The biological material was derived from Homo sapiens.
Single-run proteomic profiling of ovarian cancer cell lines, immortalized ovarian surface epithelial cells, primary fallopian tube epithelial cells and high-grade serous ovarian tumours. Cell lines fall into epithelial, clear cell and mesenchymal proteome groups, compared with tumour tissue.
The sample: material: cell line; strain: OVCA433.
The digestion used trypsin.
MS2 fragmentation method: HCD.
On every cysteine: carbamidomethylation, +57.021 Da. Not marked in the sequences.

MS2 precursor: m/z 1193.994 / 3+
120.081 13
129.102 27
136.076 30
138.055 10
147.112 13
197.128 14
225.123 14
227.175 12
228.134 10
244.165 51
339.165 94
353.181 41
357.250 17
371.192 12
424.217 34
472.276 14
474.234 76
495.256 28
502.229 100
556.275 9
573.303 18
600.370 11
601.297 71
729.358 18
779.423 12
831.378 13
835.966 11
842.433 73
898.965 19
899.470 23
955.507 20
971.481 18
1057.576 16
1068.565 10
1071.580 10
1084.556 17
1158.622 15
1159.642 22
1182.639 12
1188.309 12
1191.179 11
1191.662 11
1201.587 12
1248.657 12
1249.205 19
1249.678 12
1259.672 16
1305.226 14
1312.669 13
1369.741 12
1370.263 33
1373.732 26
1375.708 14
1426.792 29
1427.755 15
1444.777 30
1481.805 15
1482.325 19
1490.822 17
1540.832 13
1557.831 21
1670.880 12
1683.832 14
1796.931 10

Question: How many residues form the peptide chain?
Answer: Length: 31 residues.

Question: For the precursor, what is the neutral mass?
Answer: From (m/z − 1.00728) × 3 we get 3578.960 Da.

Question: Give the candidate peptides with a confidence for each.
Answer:
- [Gln->pyro-Glu]-QLNYVQLEIDIKNEIIILANTTNTELKDLPK - near certain, 99%

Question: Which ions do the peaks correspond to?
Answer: y1 147.112, y2 244.165, y3 357.250, y4 472.276, y5 600.370, y9 1057.576, y10 1158.622, y11 1259.672, y12 1373.732, y13 1444.777, y14 1557.831, y14++ 779.423, y15++ 835.966, y21++ 1191.179, y23++ 1305.226, b2 225.123, b3 339.165, b4 502.229, b5 601.297, b6 729.358, b7 842.433, b8 971.481, b9 1084.556, b11 1312.669, b14 1683.832, b15 1796.931, b15++ 898.965, b16++ 955.507, b24++ 1369.741, b26++ 1490.822, y1-H2O 129.102, y13-NH3 1427.755, y14-NH3 1540.832, b26-H2O++ 1481.805, a2 197.128, a4 474.234, a5 573.303, precursor-NH3+++ 1188.309, int. II 227.175, int. LN 228.134, int. QLE-H2O 353.181, int. QLE 371.192, immonium Y 136.076, b15++ isotope 899.470

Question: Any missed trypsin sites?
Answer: Yes; the enzyme missed 2, after K12 and K27.